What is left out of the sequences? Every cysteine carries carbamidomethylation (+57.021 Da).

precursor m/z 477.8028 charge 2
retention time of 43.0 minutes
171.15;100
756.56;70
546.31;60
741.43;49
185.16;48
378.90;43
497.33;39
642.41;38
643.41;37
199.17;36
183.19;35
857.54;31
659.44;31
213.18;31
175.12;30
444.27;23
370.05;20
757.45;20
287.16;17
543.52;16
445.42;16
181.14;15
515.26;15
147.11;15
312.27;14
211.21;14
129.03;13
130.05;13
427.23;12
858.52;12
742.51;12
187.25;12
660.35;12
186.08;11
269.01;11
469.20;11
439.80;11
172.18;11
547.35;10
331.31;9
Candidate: VVPLTNALK [near certain, 99%]
Modifications: none | Bonds covered: 5 of 8 | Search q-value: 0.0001 | From protein: Adenosine 5'-phosphosulfate reductase (cysH, A0R0W2) | Location: 128-136 | Species: Mycolicibacterium smegmatis | Stretches of unproven order: T5-N6, A7-L8
Matched peaks:
171.15 → a2+
756.56 → y7+
546.31 → y5+
378.90 → y7++
199.17 → b2+
659.44 → y6+
757.45 → y7+ isotope
181.14 → b2-H2O+
147.11 → y1+
129.03 → y1-H2O+
660.35 → y6+ isotope
547.35 → y5+ isotope
331.31 → y3+

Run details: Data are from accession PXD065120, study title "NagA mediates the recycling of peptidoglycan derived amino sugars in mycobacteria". The sample originates from Mycolicibacterium smegmatis. Sample details: material: whole cells; medium: Middlebrook 7H9; time: mid-exponential phase (OD600 0.8); genotype: wild type. Enzyme used for proteolysis: trypsin. Instrument | Orbitrap Fusion. Fragment m/z values are accurate only to about 0.5.